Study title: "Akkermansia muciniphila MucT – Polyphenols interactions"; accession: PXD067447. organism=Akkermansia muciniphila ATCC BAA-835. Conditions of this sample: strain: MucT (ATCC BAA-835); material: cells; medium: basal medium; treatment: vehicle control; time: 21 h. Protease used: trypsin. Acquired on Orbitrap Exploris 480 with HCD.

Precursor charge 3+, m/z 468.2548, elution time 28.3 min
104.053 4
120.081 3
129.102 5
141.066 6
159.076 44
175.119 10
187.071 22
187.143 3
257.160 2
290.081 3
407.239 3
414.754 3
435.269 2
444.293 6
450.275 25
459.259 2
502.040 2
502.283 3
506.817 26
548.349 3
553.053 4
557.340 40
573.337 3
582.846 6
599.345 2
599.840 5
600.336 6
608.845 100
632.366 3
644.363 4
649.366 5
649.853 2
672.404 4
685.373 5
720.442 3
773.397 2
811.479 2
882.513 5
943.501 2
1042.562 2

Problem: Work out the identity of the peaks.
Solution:
* 175.119 = y1
* 444.293 = y4
* 573.337 = y5
* 672.404 = y6
* 414.754 = y7^2
* 450.275 = y8^2
* 506.817 = y9^2
* 557.340 = y10^2
* 608.845 = y11^2
* 644.363 = y12^2
* 187.071 = b2
* 290.081 = b3
* 257.160 = y2-NH3
* 811.479 = y7-NH3
* 882.513 = y8-NH3
* 599.840 = y11-H2O^2
* 600.336 = y11-NH3^2
* 159.076 = a2

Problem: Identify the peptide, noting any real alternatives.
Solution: DACTIARVEGIVR
Probability: 0.99

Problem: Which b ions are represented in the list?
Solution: b2 and b3.

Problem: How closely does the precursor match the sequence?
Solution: Error in ppm: +1.9 (calculated m/z 468.2539).

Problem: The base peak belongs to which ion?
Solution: At m/z 608.845 the ion is y11^2, which denotes the last 11 residues (CTIARVEGIVR), charge 2+.

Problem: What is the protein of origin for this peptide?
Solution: DNA-directed RNA polymerase subunit beta' (rpoC, B2UQY1), residues 1142 to 1154.